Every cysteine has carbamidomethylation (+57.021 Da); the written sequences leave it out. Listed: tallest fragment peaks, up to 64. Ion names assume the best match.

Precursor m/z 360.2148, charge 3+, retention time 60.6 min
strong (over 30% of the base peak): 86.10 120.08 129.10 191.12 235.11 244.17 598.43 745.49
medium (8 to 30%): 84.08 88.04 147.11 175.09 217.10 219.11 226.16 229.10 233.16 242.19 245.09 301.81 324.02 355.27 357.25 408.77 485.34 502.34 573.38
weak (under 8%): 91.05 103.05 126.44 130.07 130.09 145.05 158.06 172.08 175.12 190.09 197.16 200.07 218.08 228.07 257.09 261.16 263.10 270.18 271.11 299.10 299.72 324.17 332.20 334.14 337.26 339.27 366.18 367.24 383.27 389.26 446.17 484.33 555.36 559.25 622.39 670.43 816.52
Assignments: 120.08 imm. F, 235.11 a2, 244.17 y2, 191.12 int. FA-CO, 129.10 y1-H2O, 86.10 imm. L/I, 598.43 y5, 745.49 y6, 219.11 int. FA, 88.04 a1, 226.16 y2-H2O, 485.34 y4, 84.08 imm. K-NH3, 233.16 int. FI-CO, 147.11 y1, 357.25 y3, 408.77 y7²⁺, 502.34 int. FIKI, 245.09 b2-H2O, 242.19 int. IK, 355.27 int. IKI, 263.10 b2, 130.09 y1-NH3, 299.72 y5²⁺, 332.20 int. AFI, 389.26 int. FIK, 261.16 int. FI, 334.14 b3, 366.18 int. FAF
Sequences that fit:
* DFAFIKIPK	99%
Modifications: none | Share of listed intensity explained: 82% | Bonds covered: 7 of 8 | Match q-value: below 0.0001 | Residues the ladder does not order: D1-F2

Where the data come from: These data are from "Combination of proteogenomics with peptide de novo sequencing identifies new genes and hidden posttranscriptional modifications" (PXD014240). The analysed material came from Sordaria macrospora. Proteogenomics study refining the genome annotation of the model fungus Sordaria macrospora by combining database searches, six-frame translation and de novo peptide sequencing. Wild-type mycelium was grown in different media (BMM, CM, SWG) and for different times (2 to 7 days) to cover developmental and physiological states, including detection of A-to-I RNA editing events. Conditions of this sample: strain: R19027 (wild type); genotype: wild type; genome: PRJNA391581; material: mycelium; time: 7 days; medium: BMM liquid medium; method: trypsin digestion, pH 8. The protease used was trypsin.